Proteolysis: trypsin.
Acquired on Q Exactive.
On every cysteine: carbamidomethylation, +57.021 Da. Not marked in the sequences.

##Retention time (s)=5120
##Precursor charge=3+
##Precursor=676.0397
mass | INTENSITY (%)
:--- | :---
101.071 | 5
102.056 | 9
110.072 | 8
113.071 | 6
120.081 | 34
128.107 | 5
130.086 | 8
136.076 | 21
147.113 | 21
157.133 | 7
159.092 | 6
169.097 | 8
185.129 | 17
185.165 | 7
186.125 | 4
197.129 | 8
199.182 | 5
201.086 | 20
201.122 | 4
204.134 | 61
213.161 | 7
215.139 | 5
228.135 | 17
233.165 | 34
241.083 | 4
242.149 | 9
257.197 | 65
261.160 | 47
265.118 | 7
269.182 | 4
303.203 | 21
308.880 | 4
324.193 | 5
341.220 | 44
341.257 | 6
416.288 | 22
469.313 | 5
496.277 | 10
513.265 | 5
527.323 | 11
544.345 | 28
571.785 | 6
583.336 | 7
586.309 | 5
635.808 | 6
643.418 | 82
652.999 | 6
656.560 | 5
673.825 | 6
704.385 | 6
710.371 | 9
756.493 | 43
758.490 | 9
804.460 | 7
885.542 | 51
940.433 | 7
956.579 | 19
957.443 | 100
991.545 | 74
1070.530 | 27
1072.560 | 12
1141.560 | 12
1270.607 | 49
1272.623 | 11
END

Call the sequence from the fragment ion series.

At charge 3+, a precursor m/z of 676.0397 gives a neutral mass of 2025.097 Da.

y ladder, starting at 19.018 for water plus a proton, read from the C-terminus:
y1 147.113: +128.095 = K
y2 204.134: +57.021 = G
y3 303.203: +99.069 = V
y4 416.288: +113.085 = L/I
y5 544.345: +128.057 = Q
y6 643.418: +99.073 = V
y7 756.493: +113.075 = L/I
y8 885.542: +129.049 = E
y9 956.579: +71.037 = A
MH+ exceeds the last y ion by 1069.53, corresponding to a gap that this step does not resolve

The b-ion series, read from the N-terminus, with a start of 1.007 (one proton):
b 341.257: +340.250 = a gap that this step does not resolve
b 469.313: +128.056 = Q
b 957.443: +488.130 = a gap that this step does not resolve
b 1070.530: +113.087 = L/I
b 1141.560: +71.030 = A
b 1270.607: +129.047 = E

These steps get as far as <gap 340.250>Q<gap 488.130>LAELVQLVGK, leaving the gaps open. L = Leu or Ile.

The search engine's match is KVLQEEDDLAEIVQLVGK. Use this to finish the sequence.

340.250 = KVL (calculated 340.247)
488.130 = EEDD (calculated 488.139)
Its calculated mass is 2025.099 Da, and the precursor gives 2025.097.

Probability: 0.99
Peak labels:
101.071: Q immonium
102.056: E immonium
130.086: y1-NH3
147.113: y1
157.133: LA-CO internal
185.129: LA internal
185.165: VL-CO internal
186.125: y2-H2O
201.086: AE internal
204.134: y2
213.161: VL internal
228.135: VQ internal
242.149: LQ internal
303.203: y3
341.220: VLQ internal
341.257: b3
416.288: y4
469.313: b4
527.323: y5-NH3
544.345: y5
635.808: b11++
643.418: y6
710.371: b6-NH3
756.493: y7
885.542: y8
940.433: b8-NH3
956.579: y9
957.443: b8
1070.530: b9
1141.560: b10
1270.607: b11